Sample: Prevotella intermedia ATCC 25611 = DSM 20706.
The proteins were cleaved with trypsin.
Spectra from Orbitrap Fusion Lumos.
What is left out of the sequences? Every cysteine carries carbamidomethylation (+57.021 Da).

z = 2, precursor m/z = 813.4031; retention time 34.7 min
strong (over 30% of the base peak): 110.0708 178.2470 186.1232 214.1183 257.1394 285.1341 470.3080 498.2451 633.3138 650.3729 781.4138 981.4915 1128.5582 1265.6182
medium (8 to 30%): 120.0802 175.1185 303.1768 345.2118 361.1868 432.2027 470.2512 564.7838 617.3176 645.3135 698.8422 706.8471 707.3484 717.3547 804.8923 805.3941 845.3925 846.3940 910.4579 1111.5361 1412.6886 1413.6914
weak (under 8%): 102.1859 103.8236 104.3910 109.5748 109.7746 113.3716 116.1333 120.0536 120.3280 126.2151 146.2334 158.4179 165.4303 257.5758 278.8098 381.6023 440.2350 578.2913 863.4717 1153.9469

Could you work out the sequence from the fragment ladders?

Precursor record: m/z 813.4031 | charge 2+ | neutral mass 1624.792 Da.

y ions in order from the C-terminus, measured from water plus a proton (19.018):
y1 175.1185: +156.1007 = R
y2 303.1768: +128.0583 = Q
y3 440.2350: +137.0582 = H
y5 650.3729: +210.1379 = a mass that would fit L/I + P
y6 781.4138: +131.0409 = M
y7 910.4579: +129.0441 = E
y8 981.4915: +71.0336 = A
y9 1128.5582: +147.0667 = F
y10 1265.6182: +137.0600 = H
y11 1412.6886: +147.0704 = F
Between the last y ion and the whole peptide (MH+): 213.11 = a mass that would fit G + R, or N + V

In the b series, reading runs from the N-terminus and begins at a proton (1.007):
b2 214.1183: +213.1110 = a mass that would fit G + R, or N + V
b3 361.1868: +147.0685 = F
b4 498.2451: +137.0583 = H
b5 645.3135: +147.0684 = F
b7 845.3925: +200.0790 = a mass that would fit A + E

Partial sequence: (213.1110 Da)FHFAEM(210.1379 Da)HQR.

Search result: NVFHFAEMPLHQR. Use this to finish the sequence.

213.1110 = NV (calculated 213.111)
210.1379 = PL (calculated 210.137)
Its calculated mass is 1624.793 Da, and the precursor gives 1624.792.

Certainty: secure, 99%
Annotated peaks: 110.0708 -> imm. H | 120.0802 -> imm. F | 175.1185 -> y1 | 186.1232 -> a2 | 214.1183 -> b2 | 257.1394 -> int(FH-CO) | 285.1341 -> int(FH) | 303.1768 -> y2 | 361.1868 -> b3 | 432.2027 -> int(FHF) | 440.2350 -> y3 | 470.2512 -> a4 | 498.2451 -> b4 | 564.7838 -> y9(2+) | 617.3176 -> a5 | 633.3138 -> y10(2+) | 645.3135 -> b5 | 650.3729 -> y5 | 706.8471 -> y11(2+) | 707.3484 -> y11(2+)+i | 781.4138 -> y6 | 804.8923 -> precursor-NH3(2+) | 805.3941 -> precursor-NH3(2+)+i | 845.3925 -> b7 | 910.4579 -> y7 | 981.4915 -> y8 | 1111.5361 -> y9-NH3 | 1128.5582 -> y9 | 1265.6182 -> y10 | 1412.6886 -> y11 | 1413.6914 -> y11+i